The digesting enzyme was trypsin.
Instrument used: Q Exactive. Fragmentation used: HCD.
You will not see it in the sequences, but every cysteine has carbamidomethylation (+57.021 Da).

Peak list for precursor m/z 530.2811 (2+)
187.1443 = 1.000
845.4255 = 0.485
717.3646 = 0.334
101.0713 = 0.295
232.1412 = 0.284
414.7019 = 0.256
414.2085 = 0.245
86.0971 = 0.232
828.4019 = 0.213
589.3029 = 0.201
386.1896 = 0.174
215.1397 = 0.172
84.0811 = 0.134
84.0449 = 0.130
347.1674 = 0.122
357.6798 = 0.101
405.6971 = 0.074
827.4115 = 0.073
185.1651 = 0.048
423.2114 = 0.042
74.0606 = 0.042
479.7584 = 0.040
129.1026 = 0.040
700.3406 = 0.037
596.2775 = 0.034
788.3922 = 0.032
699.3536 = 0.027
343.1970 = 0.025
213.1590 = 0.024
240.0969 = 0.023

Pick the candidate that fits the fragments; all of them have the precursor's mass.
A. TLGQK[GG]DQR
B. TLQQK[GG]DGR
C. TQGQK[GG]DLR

B; TLQQK[GG]DGR. b and y ions that find a matching peak: 5 for A, 9 for B and 1 for C.

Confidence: 99%
Fragment ions: 74.0606 is a1, 84.0449 is Q-NH3 immonium, 86.0971 is L/I immonium, 101.0713 is Q immonium, 187.1443 is a2, 215.1397 is b2, 232.1412 is y2, 343.1970 is b3, 347.1674 is y3, 414.2085 is y6-H2O++, 414.7019 is y6-NH3++, 423.2114 is y6++, 479.7584 is y7++, 589.3029 is y4, 699.3536 is y5-H2O, 700.3406 is y5-NH3, 717.3646 is y5, 827.4115 is y6-H2O, 828.4019 is y6-NH3, 845.4255 is y6